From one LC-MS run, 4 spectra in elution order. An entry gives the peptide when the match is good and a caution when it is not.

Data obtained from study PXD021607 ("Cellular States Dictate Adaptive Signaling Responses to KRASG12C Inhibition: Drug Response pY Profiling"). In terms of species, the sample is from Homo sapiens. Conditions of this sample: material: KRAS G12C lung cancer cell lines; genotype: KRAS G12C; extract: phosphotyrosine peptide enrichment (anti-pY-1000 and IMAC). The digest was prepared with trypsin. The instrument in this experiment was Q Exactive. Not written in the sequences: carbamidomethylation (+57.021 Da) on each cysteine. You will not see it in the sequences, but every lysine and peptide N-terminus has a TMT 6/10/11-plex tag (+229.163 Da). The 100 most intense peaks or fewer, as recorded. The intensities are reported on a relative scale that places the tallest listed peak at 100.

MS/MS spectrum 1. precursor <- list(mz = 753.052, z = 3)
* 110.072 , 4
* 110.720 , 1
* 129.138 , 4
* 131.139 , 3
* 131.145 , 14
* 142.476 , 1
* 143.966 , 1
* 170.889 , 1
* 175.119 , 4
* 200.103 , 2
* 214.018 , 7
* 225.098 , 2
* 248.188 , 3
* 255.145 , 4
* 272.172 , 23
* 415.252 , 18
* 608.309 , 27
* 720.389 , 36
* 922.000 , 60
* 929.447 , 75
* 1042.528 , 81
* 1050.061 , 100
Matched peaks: y1 +R = 175.12, y2 +P = 272.17, y7 = 929.45, y8 +L = 1042.53, b9++ = 608.31, y2-NH3 = 255.15, precursor-H3PO4+++ = 720.39, HS internal = 225.10, imm(H) = 110.07, reporter = 129.14, reporter = 131.14, reporter = 131.15
Ranking:
1. LNGPQDHSHLLY[Phospho]STIPR [strong]
Calculated mass: 2256.1255 Da; Cleavages seen: 4 of 16; Protein: Catenin delta-1 (CTNND1, O60716); Residues: 85-101; Order not fixed by the main ion series: L1-H9, L11-I15

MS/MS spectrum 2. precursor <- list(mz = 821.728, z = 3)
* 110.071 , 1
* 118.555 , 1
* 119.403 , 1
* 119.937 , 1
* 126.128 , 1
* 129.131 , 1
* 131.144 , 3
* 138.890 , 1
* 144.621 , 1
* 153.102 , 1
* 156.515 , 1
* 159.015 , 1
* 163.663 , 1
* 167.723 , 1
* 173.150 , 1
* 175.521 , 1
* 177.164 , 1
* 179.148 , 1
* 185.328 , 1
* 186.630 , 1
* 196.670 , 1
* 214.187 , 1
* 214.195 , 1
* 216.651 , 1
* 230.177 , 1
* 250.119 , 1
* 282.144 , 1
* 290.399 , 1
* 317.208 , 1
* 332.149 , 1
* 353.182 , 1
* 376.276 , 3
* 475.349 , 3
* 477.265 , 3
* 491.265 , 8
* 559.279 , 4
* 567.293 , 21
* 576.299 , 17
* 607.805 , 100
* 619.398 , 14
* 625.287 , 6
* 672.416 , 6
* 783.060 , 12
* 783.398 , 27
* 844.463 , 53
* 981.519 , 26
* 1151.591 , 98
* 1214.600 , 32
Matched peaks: y1 +K = 376.28, y2 +V = 475.35, y4 +GS = 619.40, y8++ = 559.28, y9 +P = 1214.60, y9++ = 607.81, b4 = 672.42, b6 +GD = 844.46, b7 +H = 981.52, b7++ = 491.27, b9++ +ST[Phospho] = 625.29, b9-H3PO4 = 1151.59, b9-H3PO4++ = 576.30, PPS internal = 282.14, PPSA internal = 353.18, imm(H) = 110.07, reporter = 126.13, reporter = 129.13, reporter = 131.14
Ranking:
1. LSLEGDHST[Phospho]PPSAY[Phospho]GSVK [moderate]
2. LSLEGDHS[Phospho]TPPSAY[Phospho]GSVK [very weak]

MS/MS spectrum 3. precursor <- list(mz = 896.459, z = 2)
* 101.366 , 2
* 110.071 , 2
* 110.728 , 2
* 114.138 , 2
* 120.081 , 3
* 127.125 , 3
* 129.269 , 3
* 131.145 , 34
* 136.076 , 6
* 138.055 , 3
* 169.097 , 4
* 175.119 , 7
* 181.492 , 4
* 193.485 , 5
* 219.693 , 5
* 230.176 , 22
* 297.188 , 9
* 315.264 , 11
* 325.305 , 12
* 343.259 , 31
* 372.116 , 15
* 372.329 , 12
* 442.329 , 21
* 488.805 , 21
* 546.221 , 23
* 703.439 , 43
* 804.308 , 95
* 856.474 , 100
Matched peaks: y1 +R = 175.12, y6 = 804.31, b1 +I = 343.26, b2 +V = 442.33, b4 +NF = 703.44, a1 = 315.26, imm(F) = 120.08, imm(Y) = 136.08, reporter = 127.13, reporter = 131.15
Ranking:
1. IVNFVSVGPTY[Phospho]MR [moderate]
2. IVNFVS[Phospho]VGPTYMR [very weak]
Protein: Interleukin-4 receptor subunit alpha (IL4R, P24394); Residues: 811-823

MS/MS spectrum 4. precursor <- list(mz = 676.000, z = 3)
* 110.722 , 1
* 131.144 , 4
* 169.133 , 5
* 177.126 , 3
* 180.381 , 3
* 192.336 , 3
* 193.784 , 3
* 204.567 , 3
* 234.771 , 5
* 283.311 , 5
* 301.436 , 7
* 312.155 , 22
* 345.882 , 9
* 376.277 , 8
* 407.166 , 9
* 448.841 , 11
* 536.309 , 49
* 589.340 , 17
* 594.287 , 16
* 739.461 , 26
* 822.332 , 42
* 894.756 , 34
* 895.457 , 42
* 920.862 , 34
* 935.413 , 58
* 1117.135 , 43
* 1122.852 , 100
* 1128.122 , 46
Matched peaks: y1 +K = 376.28, y2 +C = 536.31, y5 +DML = 895.46, b4 = 822.33, b5 +I = 935.41, PVD internal = 312.16, reporter = 131.14
Ranking:
1. YGY[Phospho]EIPVDMLCK [strong]
Calculated mass: 2024.9758 Da; Cleavages seen: 5 of 11; Protein: Proteasome subunit alpha type-6 (PSMA6, P60900); Residues: 105-116; Order not fixed by the main ion series: Y1-E4, P6-V7, D8-L10